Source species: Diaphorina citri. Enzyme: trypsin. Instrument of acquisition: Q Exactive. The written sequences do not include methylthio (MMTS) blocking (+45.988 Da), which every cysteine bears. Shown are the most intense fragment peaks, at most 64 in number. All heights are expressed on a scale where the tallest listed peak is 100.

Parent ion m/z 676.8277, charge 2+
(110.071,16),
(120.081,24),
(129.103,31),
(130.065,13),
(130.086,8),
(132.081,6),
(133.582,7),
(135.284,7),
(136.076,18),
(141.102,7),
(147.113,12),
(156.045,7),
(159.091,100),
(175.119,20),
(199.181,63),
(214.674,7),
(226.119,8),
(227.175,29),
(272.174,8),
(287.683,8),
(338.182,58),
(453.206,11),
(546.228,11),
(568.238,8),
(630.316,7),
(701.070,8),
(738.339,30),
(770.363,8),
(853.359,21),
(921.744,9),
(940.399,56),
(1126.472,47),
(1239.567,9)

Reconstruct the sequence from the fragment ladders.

The neutral mass calculated from the precursor m/z 676.8277 and charge 2+ is 1351.641 Da.

y series (read from the C-terminus; start 19.018, water plus a proton):
y1 175.119: +156.101 = R
y2 338.182: +163.063 = Y
y3 453.206: +115.024 = D
y4 568.238: +115.032 = D
y6 738.339: +170.101 = tentatively A + V, or G + L/I, order unknown
y7 853.359: +115.020 = D
y8 940.399: +87.040 = S
y9 1126.472: +186.073 = W
y10 1239.567: +113.095 = L/I
The last y ion falls 113.08 short of MH+, which corresponds to L/I

The steps fix LLWSD(170.101 Da)DDYR, where a mass stands for residues that they leave open. Read L as L or I.

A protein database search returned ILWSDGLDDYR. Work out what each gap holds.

GL weighs 170.106, for the gap of 170.101.
Peptide mass: 1351.641 Da (calculated).

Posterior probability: 99%
Labelled peaks:
| m/z | ion |
|---|---|
| 136.076 | immonium Y |
| 159.091 | immonium W |
| 175.119 | y1 |
| 199.181 | a2 |
| 227.175 | b2 |
| 338.182 | y2 |
| 453.206 | y3 |
| 568.238 | y4 |
| 738.339 | y6 |
| 853.359 | y7 |
| 940.399 | y8 |
| 1126.472 | y9 |
| 1239.567 | y10 |